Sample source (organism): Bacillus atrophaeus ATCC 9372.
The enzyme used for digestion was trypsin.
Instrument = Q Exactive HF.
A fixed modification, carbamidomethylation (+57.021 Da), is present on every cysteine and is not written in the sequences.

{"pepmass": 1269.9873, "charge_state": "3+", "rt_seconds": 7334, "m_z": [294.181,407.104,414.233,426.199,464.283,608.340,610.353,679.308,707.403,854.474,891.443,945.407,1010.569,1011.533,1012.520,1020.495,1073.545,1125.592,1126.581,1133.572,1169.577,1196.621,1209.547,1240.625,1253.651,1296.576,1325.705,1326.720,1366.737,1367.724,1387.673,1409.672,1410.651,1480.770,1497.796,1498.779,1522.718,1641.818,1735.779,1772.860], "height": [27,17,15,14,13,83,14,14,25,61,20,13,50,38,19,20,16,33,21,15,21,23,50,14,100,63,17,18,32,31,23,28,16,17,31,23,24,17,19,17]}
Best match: DGKLPVVNFAAGGVATPADAALMM(+15.99)QLGADGVFVGSGIFK
Match probability: 0.80
Alternative assignments: DGKLPVVNFAAGGVATPADAALM(+15.99)MQLGADGVFVGSGIFK (0.10)
The doubt is over which residue is modified.
From protein: Pyridoxal 5'-phosphate synthase subunit PdxS (pdxS, A0ABN3ZF65); Observed mass: 3806.940 Da
Assignments (best match): 294.181 y2, 414.233 b4, 426.199 int PADAA, 464.283 y4, 608.340 y6, 610.353 b6, 707.403 y7, 854.474 y8, 1010.569 y10, 1125.592 y11, 1196.621 y12, 1253.651 y13, 1325.705 b14, 1366.737 y14, 1480.770 b16-17, 1497.796 b16, 1641.818 y16, 1772.860 y17